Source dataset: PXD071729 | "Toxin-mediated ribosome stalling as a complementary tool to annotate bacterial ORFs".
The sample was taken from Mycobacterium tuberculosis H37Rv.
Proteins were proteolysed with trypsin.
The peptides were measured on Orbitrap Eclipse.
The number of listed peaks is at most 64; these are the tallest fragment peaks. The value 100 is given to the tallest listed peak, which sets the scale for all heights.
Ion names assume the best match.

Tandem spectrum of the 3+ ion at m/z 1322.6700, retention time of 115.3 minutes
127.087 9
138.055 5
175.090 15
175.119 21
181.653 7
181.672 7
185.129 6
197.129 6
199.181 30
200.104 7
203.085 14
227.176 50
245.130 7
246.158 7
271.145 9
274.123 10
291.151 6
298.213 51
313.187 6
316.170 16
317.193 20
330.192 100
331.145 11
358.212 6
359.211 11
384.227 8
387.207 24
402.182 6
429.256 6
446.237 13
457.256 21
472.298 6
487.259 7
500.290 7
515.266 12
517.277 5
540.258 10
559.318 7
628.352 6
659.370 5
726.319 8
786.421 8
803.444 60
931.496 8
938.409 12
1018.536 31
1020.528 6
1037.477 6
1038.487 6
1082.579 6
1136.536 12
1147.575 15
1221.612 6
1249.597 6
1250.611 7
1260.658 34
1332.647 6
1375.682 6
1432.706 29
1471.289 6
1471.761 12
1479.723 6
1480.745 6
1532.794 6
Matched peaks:
803.444	y7
298.213	b3
227.176	b2
1260.658	y11
1018.536	y9
199.181	a2
1432.706	y13
387.207	int(LAMA)
175.119	y1
317.193	y3
316.170	int(LAM)
1147.575	y10
175.090	int(AM-CO)
203.085	int(AM)
446.237	y4
331.145	int(MAQ)
274.123	int(AMA)
931.496	y8
786.421	y7-NH3
487.259	int(PFLE)
246.158	y2
245.130	int(PF)
200.104	int(AQ)
559.318	y5
500.290	b5
1375.682	y12
358.212	int(PFL)
628.352	b6
185.129	int(LA)
429.256	b4
402.182	int(AMAQ)
472.298	a5
Plausible peptides:
1. ILAMAQPDADGNRPDVVITEIGGTVGDIESQPFLEAAR (0.90)
PTMs: none
Theoretical neutral mass: 3964.9840 Da
Precursor mass error: +1.0 ppm
Source protein: CTP synthase (pyrG, P9WHK7)
Taxon: Mycobacterium tuberculosis
Precursor neutral mass: 3964.988 Da
Order not fixed by the main ion series: P7-V25, P32-F33